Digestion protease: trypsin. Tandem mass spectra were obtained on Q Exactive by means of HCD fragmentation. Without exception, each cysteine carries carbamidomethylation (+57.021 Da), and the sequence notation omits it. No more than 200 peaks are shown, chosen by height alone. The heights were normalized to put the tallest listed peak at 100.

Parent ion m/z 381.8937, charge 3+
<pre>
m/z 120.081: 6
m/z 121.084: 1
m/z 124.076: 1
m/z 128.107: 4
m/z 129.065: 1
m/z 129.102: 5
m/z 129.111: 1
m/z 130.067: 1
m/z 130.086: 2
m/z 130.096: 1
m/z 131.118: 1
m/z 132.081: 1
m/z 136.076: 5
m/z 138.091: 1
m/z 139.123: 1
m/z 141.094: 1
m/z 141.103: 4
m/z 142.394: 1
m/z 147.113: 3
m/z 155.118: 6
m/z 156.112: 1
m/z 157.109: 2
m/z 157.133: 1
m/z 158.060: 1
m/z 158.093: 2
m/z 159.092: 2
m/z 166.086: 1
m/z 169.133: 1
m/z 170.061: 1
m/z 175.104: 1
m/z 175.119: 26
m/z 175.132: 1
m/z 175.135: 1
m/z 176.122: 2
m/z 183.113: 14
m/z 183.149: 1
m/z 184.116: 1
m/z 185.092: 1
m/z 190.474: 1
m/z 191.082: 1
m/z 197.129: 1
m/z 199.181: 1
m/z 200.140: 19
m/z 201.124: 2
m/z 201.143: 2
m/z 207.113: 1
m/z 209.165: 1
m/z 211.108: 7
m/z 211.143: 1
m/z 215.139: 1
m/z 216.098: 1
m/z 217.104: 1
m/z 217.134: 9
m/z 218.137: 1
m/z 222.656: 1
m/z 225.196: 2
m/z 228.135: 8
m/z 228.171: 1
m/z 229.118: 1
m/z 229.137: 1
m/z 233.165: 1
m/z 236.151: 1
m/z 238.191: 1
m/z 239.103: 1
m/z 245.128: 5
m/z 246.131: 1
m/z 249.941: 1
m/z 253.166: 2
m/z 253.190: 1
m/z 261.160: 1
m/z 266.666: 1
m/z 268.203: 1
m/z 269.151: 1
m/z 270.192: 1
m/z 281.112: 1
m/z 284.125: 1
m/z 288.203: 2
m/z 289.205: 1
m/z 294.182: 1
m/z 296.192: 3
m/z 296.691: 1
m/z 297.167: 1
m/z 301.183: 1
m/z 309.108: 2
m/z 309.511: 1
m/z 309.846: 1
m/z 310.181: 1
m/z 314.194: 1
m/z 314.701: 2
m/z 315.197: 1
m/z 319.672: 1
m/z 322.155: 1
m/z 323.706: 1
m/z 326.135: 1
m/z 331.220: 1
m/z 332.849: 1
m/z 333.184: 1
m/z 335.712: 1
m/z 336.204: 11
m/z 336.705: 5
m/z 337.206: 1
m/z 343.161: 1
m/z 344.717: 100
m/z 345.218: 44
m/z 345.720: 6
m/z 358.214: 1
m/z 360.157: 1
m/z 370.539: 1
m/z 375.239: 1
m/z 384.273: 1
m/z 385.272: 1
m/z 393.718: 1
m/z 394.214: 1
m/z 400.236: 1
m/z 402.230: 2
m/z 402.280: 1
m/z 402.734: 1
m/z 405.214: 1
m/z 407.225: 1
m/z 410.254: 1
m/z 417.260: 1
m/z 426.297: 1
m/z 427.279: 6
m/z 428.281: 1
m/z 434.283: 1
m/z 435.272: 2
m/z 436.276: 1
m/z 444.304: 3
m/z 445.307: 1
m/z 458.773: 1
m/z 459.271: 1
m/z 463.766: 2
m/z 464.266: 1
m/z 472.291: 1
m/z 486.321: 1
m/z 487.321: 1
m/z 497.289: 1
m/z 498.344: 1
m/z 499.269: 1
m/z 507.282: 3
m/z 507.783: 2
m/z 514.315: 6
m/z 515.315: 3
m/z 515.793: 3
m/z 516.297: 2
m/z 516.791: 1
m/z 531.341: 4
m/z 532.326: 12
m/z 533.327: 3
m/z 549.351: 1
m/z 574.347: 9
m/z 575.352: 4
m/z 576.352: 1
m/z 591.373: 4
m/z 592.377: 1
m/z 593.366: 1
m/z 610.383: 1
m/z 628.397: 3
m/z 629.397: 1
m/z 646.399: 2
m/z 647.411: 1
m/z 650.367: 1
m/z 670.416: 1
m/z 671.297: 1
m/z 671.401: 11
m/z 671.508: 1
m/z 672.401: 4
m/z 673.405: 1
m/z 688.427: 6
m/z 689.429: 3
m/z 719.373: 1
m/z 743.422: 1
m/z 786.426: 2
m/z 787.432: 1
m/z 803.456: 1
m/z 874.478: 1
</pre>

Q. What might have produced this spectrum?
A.
* INIDPFLRR, probability 99%

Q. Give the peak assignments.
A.
175.119: y1 +R
331.220: y2 +R
444.304: y3 +L
222.656: y3^2
591.373: y4 +F
296.192: y4^2
688.427: y5 +P
344.717: y5^2
803.456: y6 +D
402.230: y6^2
458.773: y7^2 +I
515.793: y8^2 +N
228.135: b2 +IN
157.109: y1-H2O
158.093: y1-NH3
314.194: y2-NH3
426.297: y3-H2O
427.279: y3-NH3
574.347: y4-NH3
671.401: y5-NH3
336.204: y5-NH3^2
786.426: y6-NH3
393.718: y6-NH3^2
507.282: y8-NH3^2
211.108: b2-NH3
200.140: a2
201.124: internal-ID-CO
217.134: internal-PF-CO
229.118: internal-ID
233.165: internal-FL-CO
245.128: internal-PF
261.160: internal-FL
270.192: internal-LR
343.161: internal-NID
358.214: internal-PFL
360.157: internal-DPF
417.260: internal-FLR
514.315: internal-PFLR
120.081: immonium F
121.084: immonium F iso1
176.122: y1 iso1
201.143: a2 iso1
218.137: internal-PF-CO iso1
229.137: b2 iso1
246.131: internal-PF iso1
296.691: y4^2 iso1
336.705: y5-NH3^2 iso1
337.206: y5-NH3^2 iso2
345.218: y5^2 iso1
345.720: y5^2 iso2
402.734: y6^2 iso1
428.281: y3-NH3 iso1
445.307: y3 iso1
459.271: y7^2 iso1
507.783: y8-NH3^2 iso1
515.315: internal-PFLR iso1
516.297: y8^2 iso1
575.352: y4-NH3 iso1
576.352: y4-NH3 iso2
592.377: y4 iso1
672.401: y5-NH3 iso1
673.405: y5-NH3 iso2
689.429: y5 iso1
787.432: y6-NH3 iso1